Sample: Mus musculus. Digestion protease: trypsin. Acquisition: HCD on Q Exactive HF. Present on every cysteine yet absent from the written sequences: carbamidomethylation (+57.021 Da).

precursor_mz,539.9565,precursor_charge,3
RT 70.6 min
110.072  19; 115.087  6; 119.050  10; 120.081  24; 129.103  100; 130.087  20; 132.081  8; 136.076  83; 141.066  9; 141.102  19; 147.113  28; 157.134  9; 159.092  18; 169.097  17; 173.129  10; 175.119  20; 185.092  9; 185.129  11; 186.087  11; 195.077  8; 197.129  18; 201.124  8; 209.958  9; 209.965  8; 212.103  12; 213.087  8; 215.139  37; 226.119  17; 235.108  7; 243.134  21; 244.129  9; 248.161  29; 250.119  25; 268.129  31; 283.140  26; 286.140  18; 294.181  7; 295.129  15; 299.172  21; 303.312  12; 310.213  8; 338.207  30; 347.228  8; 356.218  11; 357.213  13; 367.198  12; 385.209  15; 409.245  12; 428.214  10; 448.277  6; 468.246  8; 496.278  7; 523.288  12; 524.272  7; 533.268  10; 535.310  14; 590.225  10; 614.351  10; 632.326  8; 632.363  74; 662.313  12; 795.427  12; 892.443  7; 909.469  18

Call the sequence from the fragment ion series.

The neutral mass calculated from the precursor m/z 539.9565 and charge 3+ is 1616.848 Da.

y ladder (C-terminus first), start = water + proton (19.018):
y1 147.113: +128.095 = K
y2 248.161: +101.048 = T
y3 347.228: +99.067 = V
y4 448.277: +101.049 = T
y5 535.310: +87.033 = S
y6 632.363: +97.053 = P
y7 795.427: +163.064 = Y
y8 909.469: +114.042 = N
Delta (MH+ - last y): 708.39 = an unassigned stretch

Beginning at a proton (1.007), read the b ions from the N-terminus:
b2 243.134: +242.127 = tentatively E + L/I, or K + N, order unknown
b3 356.218: +113.084 = L/I

Joining the ladders at b 356.218 and y 909.469: 353.18 = an unassigned stretch

Reading, N- to C-terminus: (242.127 Da)L(353.18 Da)NYPSTVTK (unresolved stretches are given as masses). L is written for L/I.

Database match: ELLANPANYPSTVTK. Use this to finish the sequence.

242.127: EL, 242.127 by calculation
353.18: ANPA, 353.170 by calculation
Calculated mass 1616.841 Da; observed 1616.848 Da.

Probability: 0.99
Assigned peaks:
147.11 y1
248.16 y2
347.23 y3
448.28 y4
535.31 y5
632.36 y6
795.43 y7
909.47 y8
243.13 b2
356.22 b3
129.10 y1-H2O
130.09 y1-NH3
614.35 y6-H2O
892.44 y8-NH3
338.21 b3-H2O
409.25 b4-H2O
523.29 b5-H2O
524.27 b5-NH3
215.14 a2
268.13 PST-H2O internal
283.14 ANP internal
286.14 PST internal
299.17 LAN internal
385.21 PSTV internal
136.08 imm. Y